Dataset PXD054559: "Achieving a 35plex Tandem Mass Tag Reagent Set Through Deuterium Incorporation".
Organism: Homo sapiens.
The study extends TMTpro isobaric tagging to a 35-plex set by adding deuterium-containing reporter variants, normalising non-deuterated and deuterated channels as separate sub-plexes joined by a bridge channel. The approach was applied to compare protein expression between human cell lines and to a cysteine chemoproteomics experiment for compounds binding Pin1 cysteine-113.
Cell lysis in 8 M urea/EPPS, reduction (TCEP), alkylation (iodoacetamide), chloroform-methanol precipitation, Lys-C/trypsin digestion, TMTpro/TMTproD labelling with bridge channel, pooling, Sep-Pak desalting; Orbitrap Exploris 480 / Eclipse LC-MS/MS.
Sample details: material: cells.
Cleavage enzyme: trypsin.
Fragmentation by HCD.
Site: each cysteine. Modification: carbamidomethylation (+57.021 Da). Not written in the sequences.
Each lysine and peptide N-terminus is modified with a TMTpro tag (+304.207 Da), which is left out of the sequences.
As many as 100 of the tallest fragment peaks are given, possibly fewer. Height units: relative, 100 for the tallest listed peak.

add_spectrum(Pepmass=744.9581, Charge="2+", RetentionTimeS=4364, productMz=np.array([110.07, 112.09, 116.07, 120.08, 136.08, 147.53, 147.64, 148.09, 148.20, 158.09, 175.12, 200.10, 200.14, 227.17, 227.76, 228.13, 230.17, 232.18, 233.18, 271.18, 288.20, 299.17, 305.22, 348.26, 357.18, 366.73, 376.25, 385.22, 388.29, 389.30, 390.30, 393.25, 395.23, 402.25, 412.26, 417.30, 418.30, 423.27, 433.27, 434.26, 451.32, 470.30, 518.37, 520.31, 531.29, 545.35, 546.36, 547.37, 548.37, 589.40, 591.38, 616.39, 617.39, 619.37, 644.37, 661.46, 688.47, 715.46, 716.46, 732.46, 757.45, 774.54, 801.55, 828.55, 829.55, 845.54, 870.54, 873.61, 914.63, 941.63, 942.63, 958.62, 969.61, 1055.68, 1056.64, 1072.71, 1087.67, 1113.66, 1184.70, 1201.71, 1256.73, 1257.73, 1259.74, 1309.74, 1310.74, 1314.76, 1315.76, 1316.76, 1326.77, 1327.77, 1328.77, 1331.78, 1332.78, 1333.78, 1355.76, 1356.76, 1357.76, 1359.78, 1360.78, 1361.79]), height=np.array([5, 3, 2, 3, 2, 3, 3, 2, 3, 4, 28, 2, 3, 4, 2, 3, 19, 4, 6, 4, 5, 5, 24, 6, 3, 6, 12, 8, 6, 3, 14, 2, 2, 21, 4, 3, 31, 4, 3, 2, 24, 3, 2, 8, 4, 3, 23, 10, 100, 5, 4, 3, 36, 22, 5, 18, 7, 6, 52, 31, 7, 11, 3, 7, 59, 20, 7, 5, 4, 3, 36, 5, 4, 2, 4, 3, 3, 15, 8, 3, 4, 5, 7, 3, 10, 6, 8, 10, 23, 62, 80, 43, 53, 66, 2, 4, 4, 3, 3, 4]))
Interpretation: AGSVILLENLR [almost certain]
Error: +1.4 ppm
Explained intensity: 22%
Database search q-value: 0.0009
From protein: Phosphoglycerate kinase 1 (PGK1, P00558)
Position in protein: 113-123
Protein's organism: Homo sapiens
Order taken from the database: none
Peak identities:
112.09,imm(R-NH3)
158.09,y1-NH3
175.12,y1
271.18,y2-NH3
288.20,y2
305.22,intact tag
348.26,a1
376.25,b1
385.22,y3-NH3
402.25,y3
433.27,b2
520.31,b3
531.29,y4
591.38,a4
619.37,b4
644.37,y5
732.46,b5
757.45,y6
845.54,b6
870.54,y7
958.62,b7
969.61,y8
1056.64,y9
1087.67,b8
1113.66,y10
1184.70,b9-NH3
1201.71,b9